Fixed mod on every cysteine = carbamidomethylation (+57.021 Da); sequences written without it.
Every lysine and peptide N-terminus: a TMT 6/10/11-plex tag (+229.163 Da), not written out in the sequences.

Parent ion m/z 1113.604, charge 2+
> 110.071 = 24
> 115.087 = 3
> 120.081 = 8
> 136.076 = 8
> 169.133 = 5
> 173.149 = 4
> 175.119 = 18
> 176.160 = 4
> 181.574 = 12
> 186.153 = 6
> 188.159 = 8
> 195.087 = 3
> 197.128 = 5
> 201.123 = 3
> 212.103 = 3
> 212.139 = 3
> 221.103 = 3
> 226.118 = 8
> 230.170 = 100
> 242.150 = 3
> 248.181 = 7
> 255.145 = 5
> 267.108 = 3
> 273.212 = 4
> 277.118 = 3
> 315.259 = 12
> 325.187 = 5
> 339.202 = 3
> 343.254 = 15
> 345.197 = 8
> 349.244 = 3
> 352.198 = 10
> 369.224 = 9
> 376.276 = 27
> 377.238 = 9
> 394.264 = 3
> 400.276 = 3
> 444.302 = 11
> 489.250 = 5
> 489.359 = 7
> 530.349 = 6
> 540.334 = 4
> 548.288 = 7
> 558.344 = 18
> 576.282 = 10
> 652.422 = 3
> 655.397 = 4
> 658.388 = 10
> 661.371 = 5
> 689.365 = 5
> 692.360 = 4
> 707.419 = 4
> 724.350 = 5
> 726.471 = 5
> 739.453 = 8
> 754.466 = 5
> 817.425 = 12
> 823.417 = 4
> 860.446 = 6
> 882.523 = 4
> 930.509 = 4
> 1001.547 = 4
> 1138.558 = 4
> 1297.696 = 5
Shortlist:
1. DGSSIQIAFEEIPQLPPR: 0.95
Monoisotopic mass: 2225.1895 Da; Intensity explained: 40%; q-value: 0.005; Measured neutral mass: 2225.193 Da
Fragment ions: immonium F = 120.081 | y1 = 175.119 | intact tag = 230.170 | y2-NH3 = 255.145 | b1 = 345.197 | y3-NH3 = 352.198 | y3 = 369.224 | b3 = 489.250 | a4 = 548.288 | b4 = 576.282 | a5 = 661.371 | b5 = 689.365 | y6 = 707.419 | b6 = 817.425 | b7 = 930.509 | b8 = 1001.547
Further peaks fit a co-eluting peptide: LTNPVQLDDFDSYIK, charge 2, m/z 1113.61; its peaks: y1 = 376.276 | b2 = 444.302 | y2 = 489.359 | b3 = 558.344 | y3 = 652.422 | b4 = 655.397 | y4 = 739.453 | b5 = 754.466 | b6 = 882.523

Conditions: The biological source of the sample is Mus musculus. Recorded for this sample: strain: C57BL/6J background; material: hippocampus; time: postnatal day 20; extract: total proteome (phospho-enrichment flow-through), high-pH reversed-phase fraction; tmt mix: 5 control and 5 Ndr1/2 double knockout hippocampi; fraction: high-pH fraction 4. Proteolysis: trypsin. The measurements used Orbitrap Eclipse as the mass spectrometer and HCD for fragmentation.